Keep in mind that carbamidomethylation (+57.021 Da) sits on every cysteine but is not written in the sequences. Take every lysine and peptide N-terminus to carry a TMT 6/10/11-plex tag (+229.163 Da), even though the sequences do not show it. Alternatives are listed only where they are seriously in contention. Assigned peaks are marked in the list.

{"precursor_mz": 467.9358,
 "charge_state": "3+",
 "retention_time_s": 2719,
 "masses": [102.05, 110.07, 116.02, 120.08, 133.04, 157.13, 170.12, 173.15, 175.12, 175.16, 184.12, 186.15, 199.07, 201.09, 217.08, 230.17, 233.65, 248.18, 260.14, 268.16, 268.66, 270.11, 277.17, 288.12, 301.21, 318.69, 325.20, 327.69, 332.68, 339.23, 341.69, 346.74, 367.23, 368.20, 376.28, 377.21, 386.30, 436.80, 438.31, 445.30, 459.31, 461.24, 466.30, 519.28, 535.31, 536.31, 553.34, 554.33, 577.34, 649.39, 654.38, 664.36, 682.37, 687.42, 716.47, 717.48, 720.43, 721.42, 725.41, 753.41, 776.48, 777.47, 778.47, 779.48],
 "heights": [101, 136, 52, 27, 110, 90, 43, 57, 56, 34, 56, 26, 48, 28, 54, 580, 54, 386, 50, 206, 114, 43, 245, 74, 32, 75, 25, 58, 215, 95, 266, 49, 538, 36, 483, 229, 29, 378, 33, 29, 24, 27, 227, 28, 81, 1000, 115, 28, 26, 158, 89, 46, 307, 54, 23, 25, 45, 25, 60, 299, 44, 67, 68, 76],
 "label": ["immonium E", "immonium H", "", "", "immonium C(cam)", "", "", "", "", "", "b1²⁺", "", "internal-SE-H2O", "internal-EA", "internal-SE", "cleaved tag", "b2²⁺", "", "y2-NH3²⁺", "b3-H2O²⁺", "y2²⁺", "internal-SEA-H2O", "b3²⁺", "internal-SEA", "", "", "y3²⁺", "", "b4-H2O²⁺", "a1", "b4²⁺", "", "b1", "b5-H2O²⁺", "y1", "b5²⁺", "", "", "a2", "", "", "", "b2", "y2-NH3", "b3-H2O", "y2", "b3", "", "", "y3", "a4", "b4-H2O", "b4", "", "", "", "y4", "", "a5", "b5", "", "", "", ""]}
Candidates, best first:
1. HVSEAICK	confident, 99%
Formula: C55[13C]8H106N14[15N]2O17S
Precursor mass error: +0.3 ppm
Matched intensity: 77%
Bonds covered: 7 of 7
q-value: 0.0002

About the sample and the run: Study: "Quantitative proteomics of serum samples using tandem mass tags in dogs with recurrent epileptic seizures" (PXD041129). Sample organism: Canis lupus. Sample conditions: material: serum. The proteins underwent trypsin digestion. Acquisition was done on Q Exactive.